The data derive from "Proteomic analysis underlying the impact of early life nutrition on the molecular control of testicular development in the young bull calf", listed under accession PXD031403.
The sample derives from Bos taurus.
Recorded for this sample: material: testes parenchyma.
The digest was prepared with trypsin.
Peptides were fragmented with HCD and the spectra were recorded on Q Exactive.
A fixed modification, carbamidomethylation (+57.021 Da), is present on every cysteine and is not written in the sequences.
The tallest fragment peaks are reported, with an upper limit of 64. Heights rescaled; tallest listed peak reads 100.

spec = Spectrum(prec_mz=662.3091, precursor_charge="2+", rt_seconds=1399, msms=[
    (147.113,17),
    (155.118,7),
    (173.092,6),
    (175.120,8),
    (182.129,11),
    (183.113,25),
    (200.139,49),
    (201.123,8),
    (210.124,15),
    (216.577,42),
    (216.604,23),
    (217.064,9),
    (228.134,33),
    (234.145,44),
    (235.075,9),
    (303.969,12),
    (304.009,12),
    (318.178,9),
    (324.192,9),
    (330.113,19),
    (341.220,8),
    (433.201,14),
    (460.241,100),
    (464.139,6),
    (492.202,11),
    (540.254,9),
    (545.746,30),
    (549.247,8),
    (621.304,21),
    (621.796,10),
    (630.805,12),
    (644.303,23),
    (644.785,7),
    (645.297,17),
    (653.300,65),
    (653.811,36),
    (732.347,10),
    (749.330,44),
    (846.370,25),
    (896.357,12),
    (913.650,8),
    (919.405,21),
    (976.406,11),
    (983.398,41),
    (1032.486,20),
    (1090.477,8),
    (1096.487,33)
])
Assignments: y1 = 147.113; internal LS-H2O = 183.113; a2 = 200.139; internal LS = 201.123; b2-H2O = 210.124; internal SM(ox)-H2O = 217.064; b2 = 228.134; y2 = 234.145; internal SM(ox) = 235.075; b3-NH3 = 324.192; b3 = 341.220; y4 = 460.241; y9^2 = 492.202; b6-H2O = 644.303; b6-NH3 = 645.297; p-H2O^2 = 653.300; y7 = 749.330; b8-H2O = 846.370; y8 = 896.357; y9-CH4SO = 919.405; y9 = 983.398; y10-CH4SO = 1032.486; b10 = 1090.477; y10 = 1096.487
Call: QVLSM(ox)SSDPESK
Confidence in the match: very high, 99%
Modifications: oxidation on M5; Mass error: +0.9 ppm; Bond coverage: 7 of 11; Neutral mass: 1322.604 Da; Residues the ladder does not order: Q1-V2, S6-D8, P9-E10